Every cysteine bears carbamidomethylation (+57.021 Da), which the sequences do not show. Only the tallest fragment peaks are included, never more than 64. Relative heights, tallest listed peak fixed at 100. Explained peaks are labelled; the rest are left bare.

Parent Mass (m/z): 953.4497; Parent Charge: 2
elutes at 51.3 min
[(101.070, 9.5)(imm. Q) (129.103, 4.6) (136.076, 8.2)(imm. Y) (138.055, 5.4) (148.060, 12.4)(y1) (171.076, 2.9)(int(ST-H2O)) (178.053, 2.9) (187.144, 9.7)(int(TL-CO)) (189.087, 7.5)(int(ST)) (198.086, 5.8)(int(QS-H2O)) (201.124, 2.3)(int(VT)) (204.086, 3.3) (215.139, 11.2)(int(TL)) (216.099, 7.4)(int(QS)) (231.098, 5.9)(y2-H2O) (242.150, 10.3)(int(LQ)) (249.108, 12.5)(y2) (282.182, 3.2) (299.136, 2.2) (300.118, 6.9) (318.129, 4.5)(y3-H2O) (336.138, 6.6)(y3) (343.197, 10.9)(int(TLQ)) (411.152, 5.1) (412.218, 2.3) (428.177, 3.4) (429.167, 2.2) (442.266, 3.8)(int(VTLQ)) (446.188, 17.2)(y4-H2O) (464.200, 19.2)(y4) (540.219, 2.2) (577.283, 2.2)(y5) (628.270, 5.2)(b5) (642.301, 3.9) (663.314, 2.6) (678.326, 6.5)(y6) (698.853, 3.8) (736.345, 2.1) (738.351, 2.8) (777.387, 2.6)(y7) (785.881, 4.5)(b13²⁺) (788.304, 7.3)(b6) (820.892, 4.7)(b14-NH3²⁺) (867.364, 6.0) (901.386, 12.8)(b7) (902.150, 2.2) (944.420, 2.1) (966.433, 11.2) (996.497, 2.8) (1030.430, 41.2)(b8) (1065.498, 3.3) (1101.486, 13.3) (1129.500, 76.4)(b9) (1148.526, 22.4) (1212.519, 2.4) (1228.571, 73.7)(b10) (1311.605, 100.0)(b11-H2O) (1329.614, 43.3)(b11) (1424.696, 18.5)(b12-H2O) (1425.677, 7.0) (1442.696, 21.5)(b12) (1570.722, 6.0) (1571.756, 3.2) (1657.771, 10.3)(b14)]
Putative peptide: YPTEHCIEVVTLQSTE
Assignment confidence: secure
Lower-ranked matches: none in contention
Modifications: only the fixed ones | Mass error: +1.2 ppm | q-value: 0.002 | Source protein: Urokinase plasminogen activator surface receptor (Plaur, P35456) | Location: 141-156 | Precursor neutral mass: 1904.885 Da | Residues the ladder does not order: Y1-H5

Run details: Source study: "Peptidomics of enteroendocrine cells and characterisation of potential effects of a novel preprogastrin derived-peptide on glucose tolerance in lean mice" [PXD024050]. Sample organism: Mus musculus. Note that the peptides were measured with no protease digestion. MS instrument: Q Exactive.